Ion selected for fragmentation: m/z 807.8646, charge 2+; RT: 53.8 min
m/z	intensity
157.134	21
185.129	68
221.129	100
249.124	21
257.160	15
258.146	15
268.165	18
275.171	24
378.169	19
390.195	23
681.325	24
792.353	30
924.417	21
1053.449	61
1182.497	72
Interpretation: IATFEEDQGAYDQK - 99%
Monoisotopic mass: 1613.7209 Da | Explained intensity: 100% | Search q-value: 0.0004
What each peak is: 157.13 is a_2, 185.13 is b_2, 221.13 is TF-CO internal, 249.12 is TF internal, 257.16 is y_2-H2O, 258.15 is y_2-NH3, 268.17 is b_3-H2O, 275.17 is y_2, 378.17 is TFE internal, 390.20 is y_3, 681.33 is y_6, 792.35 is y_7-NH3, 924.42 is y_8, 1053.45 is y_9, 1182.50 is y_10

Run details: Digestion protease: trypsin. Acquisition was done on Q Exactive.